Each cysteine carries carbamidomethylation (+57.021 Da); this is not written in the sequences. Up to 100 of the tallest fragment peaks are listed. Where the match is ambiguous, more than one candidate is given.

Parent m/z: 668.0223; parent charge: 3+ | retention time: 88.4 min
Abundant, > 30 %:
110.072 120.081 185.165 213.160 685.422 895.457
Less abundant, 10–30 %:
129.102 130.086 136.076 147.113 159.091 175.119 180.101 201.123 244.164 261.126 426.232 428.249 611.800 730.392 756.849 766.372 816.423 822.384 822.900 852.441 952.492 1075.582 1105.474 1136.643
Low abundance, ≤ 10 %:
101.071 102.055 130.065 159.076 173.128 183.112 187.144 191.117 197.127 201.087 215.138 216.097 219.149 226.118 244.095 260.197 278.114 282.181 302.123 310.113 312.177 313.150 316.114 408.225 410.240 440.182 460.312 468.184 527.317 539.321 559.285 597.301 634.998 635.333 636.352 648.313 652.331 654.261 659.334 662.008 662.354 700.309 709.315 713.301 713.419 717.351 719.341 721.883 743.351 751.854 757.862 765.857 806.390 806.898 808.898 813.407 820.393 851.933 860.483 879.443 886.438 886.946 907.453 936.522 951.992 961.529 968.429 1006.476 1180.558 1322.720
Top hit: VLSAGDHWSLNHPQSLIK, firm, 99%
Modifications: none
Formula: C90H140N26O26
Theoretical neutral mass: 2001.0432 Da
Error: +0.9 ppm
Intensity explained: 58%
Bond coverage: 15 of 17
Protein: Zinc transporter ZIP12 (Slc39a12, Q5FWH7)
Protein positions: 48-65
Residues the ladder does not order: S9-L10, P13-Q14
Assignments: 101.071 is Imm-Q; 110.072 is Imm-H; 129.102 is y1-H2O; 130.086 is y1-NH3; 147.113 is y1; 159.076 is int SA; 159.091 is Imm-W; 173.128 is int LS-CO; 183.112 is int LS-H2O; 185.165 is a2; 187.144 is y3 2+; 201.123 is int LS; 213.160 is b2; 216.097 is int QS; 226.118 is int PQ; 260.197 is y2; 282.181 is b3-H2O; 310.113 is int GDH; 313.150 is int PQS; 410.240 is b5-H2O; 426.232 is int PQSL; 428.249 is b5; 460.312 is y4; 539.321 is int PQSLI; 597.301 is y16 3+; 634.998 is y17 3+; 635.333 is y17 3+ 13C; 662.008 is p-H2O 3+; 662.354 is p-NH3 3+; 685.422 is y6; 721.883 is y12-NH3 2+; 730.392 is y12 2+; 806.390 is b15-H2O 2+; 806.898 is b15-H2O 2+ 13C; 816.423 is y14 2+; 851.933 is y15 2+; 852.441 is y15 2+ 13C; 886.438 is y16-H2O 2+; 886.946 is y16-NH3 2+; 895.457 is y16 2+; 936.522 is y8; 951.992 is y17 2+; 952.492 is y17 2+ 13C; 1136.643 is y10; 1180.558 is b11; 1322.720 is y11

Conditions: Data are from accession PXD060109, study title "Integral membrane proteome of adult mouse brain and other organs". The sample under study is from Mus musculus. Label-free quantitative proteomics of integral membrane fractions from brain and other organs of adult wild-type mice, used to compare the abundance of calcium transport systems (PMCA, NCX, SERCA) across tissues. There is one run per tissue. Experimental condition: genotype: wild type; material: forebrain; extract: integral membrane fraction (carbonate-extracted); time: adult. Proteolytic enzyme: trypsin.